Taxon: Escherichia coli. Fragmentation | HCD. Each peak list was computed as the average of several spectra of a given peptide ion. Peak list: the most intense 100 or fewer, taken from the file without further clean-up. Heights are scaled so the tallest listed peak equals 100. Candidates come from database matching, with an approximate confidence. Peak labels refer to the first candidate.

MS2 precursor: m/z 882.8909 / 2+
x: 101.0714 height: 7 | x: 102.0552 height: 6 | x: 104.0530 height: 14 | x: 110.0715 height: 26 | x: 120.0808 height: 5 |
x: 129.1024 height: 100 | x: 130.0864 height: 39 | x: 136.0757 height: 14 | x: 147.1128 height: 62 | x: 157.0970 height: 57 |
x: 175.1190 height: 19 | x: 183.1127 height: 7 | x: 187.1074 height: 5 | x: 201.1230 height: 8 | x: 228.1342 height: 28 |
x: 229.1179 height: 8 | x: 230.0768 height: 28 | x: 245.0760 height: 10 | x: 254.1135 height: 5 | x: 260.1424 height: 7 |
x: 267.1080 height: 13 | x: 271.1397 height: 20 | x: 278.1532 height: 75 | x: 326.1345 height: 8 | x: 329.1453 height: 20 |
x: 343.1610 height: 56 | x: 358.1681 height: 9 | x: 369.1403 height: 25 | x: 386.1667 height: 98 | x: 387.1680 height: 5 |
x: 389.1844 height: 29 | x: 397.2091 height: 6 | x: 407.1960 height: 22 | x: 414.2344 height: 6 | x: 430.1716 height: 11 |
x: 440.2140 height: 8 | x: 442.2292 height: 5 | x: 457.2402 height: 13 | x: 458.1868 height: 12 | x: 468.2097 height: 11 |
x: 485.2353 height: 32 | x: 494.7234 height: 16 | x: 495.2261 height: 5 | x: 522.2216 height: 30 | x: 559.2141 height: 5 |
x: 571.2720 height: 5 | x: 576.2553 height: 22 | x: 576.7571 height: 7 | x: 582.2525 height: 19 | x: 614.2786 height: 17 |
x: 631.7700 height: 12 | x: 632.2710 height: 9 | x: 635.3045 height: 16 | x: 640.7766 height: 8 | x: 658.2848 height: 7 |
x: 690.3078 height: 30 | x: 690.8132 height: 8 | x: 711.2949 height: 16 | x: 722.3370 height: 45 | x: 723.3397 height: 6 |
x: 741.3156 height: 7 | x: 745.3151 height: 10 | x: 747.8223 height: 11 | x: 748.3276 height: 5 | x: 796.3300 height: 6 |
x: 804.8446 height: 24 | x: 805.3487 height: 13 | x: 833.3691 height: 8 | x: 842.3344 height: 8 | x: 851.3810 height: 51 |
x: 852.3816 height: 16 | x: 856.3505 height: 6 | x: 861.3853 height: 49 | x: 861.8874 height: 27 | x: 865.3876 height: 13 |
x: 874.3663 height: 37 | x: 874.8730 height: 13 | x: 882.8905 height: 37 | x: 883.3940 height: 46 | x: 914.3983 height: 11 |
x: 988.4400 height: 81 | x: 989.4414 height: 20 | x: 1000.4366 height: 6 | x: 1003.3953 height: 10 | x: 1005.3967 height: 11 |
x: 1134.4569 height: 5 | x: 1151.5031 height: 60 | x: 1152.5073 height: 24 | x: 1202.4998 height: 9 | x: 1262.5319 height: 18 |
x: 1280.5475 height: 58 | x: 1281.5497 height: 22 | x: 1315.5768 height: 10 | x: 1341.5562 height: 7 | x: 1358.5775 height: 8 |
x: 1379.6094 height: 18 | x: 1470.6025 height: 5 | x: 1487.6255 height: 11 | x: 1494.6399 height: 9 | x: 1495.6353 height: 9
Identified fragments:
mz,ion
129.1024,a1
386.1667,b3
988.4400,y8
278.1532,y2
147.1128,y1
1151.5031,y9
1280.5475,y10
157.0970,b1
851.3810,y7
883.3940,precursor++ iso1
722.3370,y6
130.0864,y1-NH3
882.8905,precursor++
485.2353,b4
522.2216,y4
690.3078,y11++
389.1844,y3-H2O
230.0768,internal ND
110.0715,immonium H
369.1403,b3-NH3
804.8446,y13++
1152.5073,y9 iso1
407.1960,y3
1281.5497,y10 iso1
576.2553,y9++
989.4414,y8 iso1
329.1453,internal NDV
271.1397,b2
1379.6094,y11
1262.5319,y10-H2O
614.2786,b5
852.3816,y7 iso1
494.7234,y8++
635.3045,y5
104.0530,immonium M
136.0757,immonium Y
805.3487,y13++ iso1
457.2402,a4
267.1080,internal HE
458.1868,internal NDVE
631.7700,y10-H2O++
430.1716,internal EYH
747.8223,y12++
1487.6255,b12
914.3983,b7
468.2097,b4-NH3
245.0760,internal DE
1495.6353,y12 iso1
632.2710,y10-H2O++ iso1
358.1681,a3
1494.6399,y12
640.7766,y10++
690.8132,y11++ iso1
1358.5775,b11
833.3691,y7-H2O
229.1179,internal VE
201.1230,internal SI
183.1127,internal SI-H2O
260.1424,y2-H2O
576.7571,y9++ iso1
1341.5562,b11-NH3
723.3397,y6 iso1
102.0552,immonium E
796.3300,y13-NH3++
387.1680,b3 iso1
254.1135,b2-NH3
495.2261,y8++ iso1
559.2141,internal EYHE
1470.6025,b12-NH3
748.3276,y12++ iso1
Assignment: [Carbamyl]-LNDVEYHESIDEMK
Estimated confidence: almost certain
Other candidates: none
Mods: carbamylation on the N-terminus
Monoisotopic mass: 1763.7672 Da
Matched intensity: 79%
Protein: Bacterioferritin (bfr, P0ABD3)
Position in protein: 40-53
Protein's organism: Escherichia coli